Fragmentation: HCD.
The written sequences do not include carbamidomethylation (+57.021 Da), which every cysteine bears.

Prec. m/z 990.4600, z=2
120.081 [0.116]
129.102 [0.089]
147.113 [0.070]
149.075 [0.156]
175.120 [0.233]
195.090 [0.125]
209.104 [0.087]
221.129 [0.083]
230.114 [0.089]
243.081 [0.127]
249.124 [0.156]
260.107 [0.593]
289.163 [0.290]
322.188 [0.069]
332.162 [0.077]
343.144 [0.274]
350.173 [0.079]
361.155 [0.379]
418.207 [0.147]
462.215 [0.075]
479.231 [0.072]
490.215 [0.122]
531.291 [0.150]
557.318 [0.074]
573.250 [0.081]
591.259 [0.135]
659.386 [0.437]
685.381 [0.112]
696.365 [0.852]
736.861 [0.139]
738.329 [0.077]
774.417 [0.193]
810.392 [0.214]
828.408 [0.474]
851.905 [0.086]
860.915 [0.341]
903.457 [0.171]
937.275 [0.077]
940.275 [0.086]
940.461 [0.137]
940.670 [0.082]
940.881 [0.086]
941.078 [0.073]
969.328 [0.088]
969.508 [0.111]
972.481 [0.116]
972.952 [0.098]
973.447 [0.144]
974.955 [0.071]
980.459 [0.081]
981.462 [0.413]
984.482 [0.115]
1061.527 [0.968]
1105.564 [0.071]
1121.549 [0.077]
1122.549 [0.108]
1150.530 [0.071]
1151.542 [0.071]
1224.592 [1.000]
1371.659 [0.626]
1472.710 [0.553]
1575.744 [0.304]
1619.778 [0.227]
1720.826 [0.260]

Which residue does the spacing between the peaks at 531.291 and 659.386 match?
The gap equals 128.095 and corresponds to lysine (K), which has a residue mass of 128.095.

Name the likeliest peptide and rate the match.
MQTFTFYASEDKLENR
Match confidence: 90%
Other contenders: nothing close

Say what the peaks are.
120.081 imm F, 175.120 y1, 221.129 int TF-CO, 230.114 int QT, 243.081 b2-NH3, 249.124 int TF, 260.107 b2, 289.163 y2, 332.162 int TFT-H2O, 343.144 b3-H2O, 350.173 int TFT, 361.155 b3, 418.207 y3, 490.215 b4-H2O, 531.291 y4, 591.259 b5-H2O, 659.386 y5, 736.861 y12²⁺, 738.329 b6-H2O, 774.417 y6, 810.392 y13²⁺, 851.905 y14-H2O²⁺, 860.915 y14²⁺, 903.457 y7, 972.481 y8-H2O, 981.462 precursor-H2O²⁺, 1061.527 y9, 1224.592 y10, 1371.659 y11, 1472.710 y12, 1619.778 y13, 1720.826 y14

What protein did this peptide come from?
Betaine--homocysteine S-methyltransferase 1 (BHMT, Q93088), residues 71 to 86.

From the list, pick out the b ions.
b2 and b3.

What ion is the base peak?
m/z 1224.592 = y10; the last 10 residues (YASEDKLENR), charge 1+.

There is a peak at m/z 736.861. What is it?
m/z 736.861 is due to y12²⁺, that is, the last 12 residues (TFYASEDKLENR), charge 2+.